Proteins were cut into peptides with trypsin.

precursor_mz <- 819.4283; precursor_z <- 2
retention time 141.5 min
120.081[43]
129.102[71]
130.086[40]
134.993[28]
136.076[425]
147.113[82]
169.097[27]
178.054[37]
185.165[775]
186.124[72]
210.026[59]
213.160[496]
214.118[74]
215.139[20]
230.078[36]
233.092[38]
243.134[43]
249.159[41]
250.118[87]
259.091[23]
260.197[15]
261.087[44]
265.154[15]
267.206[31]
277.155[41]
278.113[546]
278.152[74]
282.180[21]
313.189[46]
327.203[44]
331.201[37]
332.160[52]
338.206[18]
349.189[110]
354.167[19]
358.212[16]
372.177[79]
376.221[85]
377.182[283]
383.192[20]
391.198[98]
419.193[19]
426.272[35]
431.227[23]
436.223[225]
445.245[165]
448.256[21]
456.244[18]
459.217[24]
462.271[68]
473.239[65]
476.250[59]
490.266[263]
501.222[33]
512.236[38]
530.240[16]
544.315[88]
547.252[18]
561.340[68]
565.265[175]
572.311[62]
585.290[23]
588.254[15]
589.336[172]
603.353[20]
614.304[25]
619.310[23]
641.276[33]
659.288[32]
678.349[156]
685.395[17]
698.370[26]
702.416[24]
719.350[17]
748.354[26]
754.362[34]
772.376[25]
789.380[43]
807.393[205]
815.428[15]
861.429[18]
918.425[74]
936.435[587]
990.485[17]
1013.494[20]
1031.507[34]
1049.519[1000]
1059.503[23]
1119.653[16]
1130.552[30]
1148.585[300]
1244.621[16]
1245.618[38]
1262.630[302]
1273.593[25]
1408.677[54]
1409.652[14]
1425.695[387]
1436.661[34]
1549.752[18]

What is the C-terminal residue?
K (lysine).

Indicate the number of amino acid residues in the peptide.
It has 14 residues.

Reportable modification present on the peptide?
No, none.

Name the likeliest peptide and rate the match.
VIYNVIEEIESAMK, probability 0.99

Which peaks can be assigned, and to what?
1049.519	y9
185.165	a2
936.435	y8
278.113	int YN
213.160	b2
136.076	imm(Y)
1425.695	y12
1262.630	y11
1148.585	y10
377.182	int YNV
490.266	b4
436.223	y4
807.393	y7
565.265	y5
589.336	b5
678.349	y6
349.189	y3
391.198	int IYN
250.118	int YN-CO
376.221	b3
147.113	y1
372.177	int IEE
278.152	y2
214.118	int NV
918.425	y8-H2O
186.124	int NV-CO
129.102	y1-H2O
561.340	a5
462.271	a4
473.239	b4-NH3
572.311	b5-NH3
1408.677	y12-NH3
332.160	y3-NH3
327.203	int NVI
789.380	y7-H2O
243.134	int IE
277.155	int IY
249.159	int IY-CO
130.086	y1-NH3
1031.507	y9-H2O
501.222	int EEIE
702.416	b6
259.091	int EE
215.139	int IE-CO
419.193	y4-NH3
354.167	int IEE-H2O
456.244	int NVIE
547.252	y5-H2O
685.395	b6-NH3
1244.621	y11-H2O
358.212	b3-H2O

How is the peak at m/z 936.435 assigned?
The peak at m/z 936.435 belongs to y8, i.e. the last 8 residues (EEIESAMK), charge 1+.